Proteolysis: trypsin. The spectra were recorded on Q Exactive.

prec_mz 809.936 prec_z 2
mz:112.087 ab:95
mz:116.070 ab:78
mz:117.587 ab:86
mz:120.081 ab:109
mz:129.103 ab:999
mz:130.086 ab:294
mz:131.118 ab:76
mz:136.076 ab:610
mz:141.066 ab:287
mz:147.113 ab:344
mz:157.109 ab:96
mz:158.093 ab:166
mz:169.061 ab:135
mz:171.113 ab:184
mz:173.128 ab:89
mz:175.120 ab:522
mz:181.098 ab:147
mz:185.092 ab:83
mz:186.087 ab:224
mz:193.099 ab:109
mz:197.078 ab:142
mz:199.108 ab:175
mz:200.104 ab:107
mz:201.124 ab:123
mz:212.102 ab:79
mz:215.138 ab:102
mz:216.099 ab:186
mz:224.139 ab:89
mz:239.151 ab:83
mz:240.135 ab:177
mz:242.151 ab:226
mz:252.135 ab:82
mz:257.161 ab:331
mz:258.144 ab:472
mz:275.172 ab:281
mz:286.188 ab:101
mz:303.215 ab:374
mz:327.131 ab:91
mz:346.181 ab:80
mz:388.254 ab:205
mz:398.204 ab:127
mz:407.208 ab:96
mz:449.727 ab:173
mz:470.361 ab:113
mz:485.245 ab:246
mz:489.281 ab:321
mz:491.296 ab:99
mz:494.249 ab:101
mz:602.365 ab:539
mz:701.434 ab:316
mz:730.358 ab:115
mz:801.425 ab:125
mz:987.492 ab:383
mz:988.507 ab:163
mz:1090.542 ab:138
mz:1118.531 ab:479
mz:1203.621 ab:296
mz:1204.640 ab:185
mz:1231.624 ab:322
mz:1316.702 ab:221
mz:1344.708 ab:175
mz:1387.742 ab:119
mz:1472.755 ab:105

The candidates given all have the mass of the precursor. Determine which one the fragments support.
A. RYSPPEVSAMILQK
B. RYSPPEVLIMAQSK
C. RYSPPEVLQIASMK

(A)

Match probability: 0.99
Explained peaks: 112.087: immonium R-NH3; 129.103: y1-H2O; 130.086: y1-NH3; 136.076: immonium Y; 147.113: y1; 257.161: y2-H2O; 258.144: y2-NH3; 275.172: y2; 388.254: y3; 407.208: b3; 449.727: b8-H2O(2+); 485.245: b9-H2O(2+); 494.249: b9(2+); 730.358: b6; 801.425: prec-NH3(2+); 987.492: b9; 1090.542: a10; 1118.531: b10; 1203.621: a11; 1231.624: b11; 1316.702: a12; 1344.708: b12; 1472.755: b13